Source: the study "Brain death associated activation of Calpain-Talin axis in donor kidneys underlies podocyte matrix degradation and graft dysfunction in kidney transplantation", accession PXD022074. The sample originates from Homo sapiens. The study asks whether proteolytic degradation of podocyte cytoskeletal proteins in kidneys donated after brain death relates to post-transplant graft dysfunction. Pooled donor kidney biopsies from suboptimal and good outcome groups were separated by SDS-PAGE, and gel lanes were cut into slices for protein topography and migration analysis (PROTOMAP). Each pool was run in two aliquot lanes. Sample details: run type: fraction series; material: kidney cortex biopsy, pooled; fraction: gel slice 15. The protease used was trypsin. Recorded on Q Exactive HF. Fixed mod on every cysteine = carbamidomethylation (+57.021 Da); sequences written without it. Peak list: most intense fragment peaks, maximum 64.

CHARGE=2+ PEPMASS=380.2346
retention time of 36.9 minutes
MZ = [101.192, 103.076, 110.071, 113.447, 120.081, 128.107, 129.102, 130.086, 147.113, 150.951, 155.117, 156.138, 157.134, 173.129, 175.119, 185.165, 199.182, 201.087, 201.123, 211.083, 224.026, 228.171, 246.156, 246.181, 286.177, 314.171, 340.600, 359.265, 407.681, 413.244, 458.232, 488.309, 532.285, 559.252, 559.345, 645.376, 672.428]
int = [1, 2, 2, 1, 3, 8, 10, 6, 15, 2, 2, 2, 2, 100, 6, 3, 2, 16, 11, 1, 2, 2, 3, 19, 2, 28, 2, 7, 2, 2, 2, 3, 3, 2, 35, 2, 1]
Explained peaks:
147.113 → y1
246.181 → y2
359.265 → y3
488.309 → y4
559.345 → y5
672.428 → y6
201.123 → b2
129.102 → y1-H2O
130.086 → y1-NH3
228.171 → y2-H2O
173.129 → a2
201.087 → AE internal
314.171 → LAE internal
Top candidate: SLAEIVK
Conf.: high
Modifications: none
Elemental formula: C34H62N8O11
Matched intensity: 81%
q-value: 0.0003
Taxon: Homo sapiens
Precursor neutral mass: 758.455 Da